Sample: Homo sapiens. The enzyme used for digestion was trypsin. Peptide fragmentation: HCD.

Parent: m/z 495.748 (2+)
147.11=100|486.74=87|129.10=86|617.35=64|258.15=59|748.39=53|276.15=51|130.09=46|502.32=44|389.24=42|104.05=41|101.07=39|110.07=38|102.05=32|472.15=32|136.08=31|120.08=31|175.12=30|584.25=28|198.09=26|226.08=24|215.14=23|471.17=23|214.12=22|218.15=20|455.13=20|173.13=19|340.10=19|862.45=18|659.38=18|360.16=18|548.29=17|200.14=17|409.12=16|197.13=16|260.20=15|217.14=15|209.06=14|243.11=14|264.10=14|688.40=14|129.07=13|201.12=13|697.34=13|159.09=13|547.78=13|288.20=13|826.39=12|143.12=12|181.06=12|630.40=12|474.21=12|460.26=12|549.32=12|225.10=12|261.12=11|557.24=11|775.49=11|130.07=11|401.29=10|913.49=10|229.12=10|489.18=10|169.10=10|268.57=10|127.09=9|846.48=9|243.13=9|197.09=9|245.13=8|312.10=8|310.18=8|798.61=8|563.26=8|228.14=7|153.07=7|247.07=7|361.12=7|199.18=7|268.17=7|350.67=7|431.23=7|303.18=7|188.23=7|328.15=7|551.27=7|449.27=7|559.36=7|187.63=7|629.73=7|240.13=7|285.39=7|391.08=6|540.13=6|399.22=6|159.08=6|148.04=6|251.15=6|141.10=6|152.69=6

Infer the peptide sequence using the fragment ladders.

The neutral mass of the precursor (m/z 495.748, 2+) is 989.481 Da.

y ladder (C-terminus first), start = water + proton (19.018):
y1 147.11: +128.09 = K
y2 276.15: +129.04 = E
y3 389.24: +113.09 = L/I
y4 502.32: +113.08 = L/I
y5 617.35: +115.03 = D
y6 748.39: +131.04 = M
What remains between the final y ion and the whole peptide (MH+)? 242.10 = a gap that fits N + Q (order open)

b series, N-terminal residue first, counted from a proton (1.007):
b2 243.11: +242.10 = a gap that fits N + Q (order open)
b4 489.18: +246.07 = a gap that fits D + M (order open)

These singly charged ions give only part of the sequence: [242.10]MDLLEK. Leu and Ile weigh the same, so both are written L.

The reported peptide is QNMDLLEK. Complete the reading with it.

QN weighs 242.102, for the gap of 242.10.
Calculated mass 989.485 Da; observed 989.481 Da.

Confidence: confident
Explained peaks:
147.11  y1
486.74  parent-H2O 2+
129.10  y1-H2O
617.35  y5
258.15  y2-H2O
748.39  y6
276.15  y2
130.09  y1-NH3
502.32  y4
389.24  y3
104.05  Imm-M
101.07  a1
102.05  Imm-E
472.15  b4-NH3
584.25  b5-H2O
226.08  b2-NH3
215.14  int. LE-CO
471.17  b4-H2O
360.16  int. MDL
243.11  b2
201.12  int. DL-CO
697.34  b6-H2O
225.10  b2-H2O
229.12  int. DL
489.18  b4
243.13  int. LE
247.07  int. MD
361.12  int. NMD